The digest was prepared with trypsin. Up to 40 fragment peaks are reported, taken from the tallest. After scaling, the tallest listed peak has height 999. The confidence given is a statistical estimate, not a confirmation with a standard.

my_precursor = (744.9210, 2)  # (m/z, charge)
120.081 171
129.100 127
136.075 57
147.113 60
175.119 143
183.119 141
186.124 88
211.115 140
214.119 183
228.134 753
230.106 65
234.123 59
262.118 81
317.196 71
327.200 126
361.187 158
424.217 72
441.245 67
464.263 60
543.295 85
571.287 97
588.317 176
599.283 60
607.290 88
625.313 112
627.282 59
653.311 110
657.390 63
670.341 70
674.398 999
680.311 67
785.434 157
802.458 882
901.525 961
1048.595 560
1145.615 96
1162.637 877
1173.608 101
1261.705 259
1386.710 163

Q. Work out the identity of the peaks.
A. 175.119 is y(1) +R, 317.196 is y(3) +AA, 464.263 is y(4) +F, 674.398 is y(6) +PL, 802.458 is y(7) +Q, 901.525 is y(8) +V, 1048.595 is y(9) +F, 1162.637 is y(10) +N, 1261.705 is y(11) +V, 228.134 is b(2) +LN, 327.200 is b(3) +V, 441.245 is b(4) +N, 588.317 is b(5) +F, 785.434 is y(7)-NH3, 1145.615 is y(10)-NH3, 424.217 is b(4)-NH3, 571.287 is b(5)-NH3, 186.124 is internal-NV-CO, 214.119 is internal-NV, 234.123 is internal-NF-CO, 262.118 is internal-NF, 361.187 is internal-VNF, 120.081 is imm F

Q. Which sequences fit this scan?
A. LNVNFVQPLFAAR [near certain, 99%]

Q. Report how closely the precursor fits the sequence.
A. Error +1.7 ppm vs. calculated m/z 744.9197.

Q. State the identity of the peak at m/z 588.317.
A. The peak at m/z 588.317 belongs to b(5), i.e. the first 5 residues (LNVNF), charge 1+.

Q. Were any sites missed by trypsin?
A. Zero.